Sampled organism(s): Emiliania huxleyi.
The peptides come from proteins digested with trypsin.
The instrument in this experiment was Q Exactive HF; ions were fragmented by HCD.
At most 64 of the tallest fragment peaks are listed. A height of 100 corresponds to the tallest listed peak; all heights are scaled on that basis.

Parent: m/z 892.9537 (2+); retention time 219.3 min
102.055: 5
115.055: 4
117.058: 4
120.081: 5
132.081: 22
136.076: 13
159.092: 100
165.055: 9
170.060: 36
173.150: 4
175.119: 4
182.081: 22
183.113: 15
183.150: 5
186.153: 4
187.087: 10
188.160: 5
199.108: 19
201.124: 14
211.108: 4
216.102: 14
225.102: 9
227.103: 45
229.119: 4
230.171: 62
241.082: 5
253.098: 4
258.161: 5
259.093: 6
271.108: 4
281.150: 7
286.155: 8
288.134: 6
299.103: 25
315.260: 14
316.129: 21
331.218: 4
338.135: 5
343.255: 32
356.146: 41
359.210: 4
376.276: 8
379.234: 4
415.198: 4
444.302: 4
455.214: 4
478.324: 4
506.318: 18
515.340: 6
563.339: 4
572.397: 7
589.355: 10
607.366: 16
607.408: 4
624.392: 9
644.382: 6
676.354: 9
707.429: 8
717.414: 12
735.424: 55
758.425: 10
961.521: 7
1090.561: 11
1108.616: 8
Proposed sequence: [+229.1629]-LYTQPEEVWEVY (prob. 99%)
Modified residues: a TMT 6/10/11-plex tag on the N-terminus | Monoisotopic mass: 1783.8872 Da | Error: +3.2 ppm | Matched intensity: 52% | Bonds covered: 8 of 11 | Observed mass: 1783.893 Da | Specificity: one end was not made by the enzyme | Order not fixed by the main ion series: P5-E6, V8-E10
Peak assignments:
y1: 182.081
y2: 281.150
b1: 343.255
b2: 506.318
b3: 607.366
b4: 735.424
b6: 961.521
b7: 1090.561
b3-H2O: 589.355
b4-H2O: 717.414
a1: 315.260
a2: 478.324
a4: 707.429
PEE-H2O internal: 338.135
PEE internal: 356.146
EVW internal: 415.198
PEEV internal: 455.214
imm(E): 102.055
imm(Y): 136.076
imm(W): 159.092
intact tag: 230.171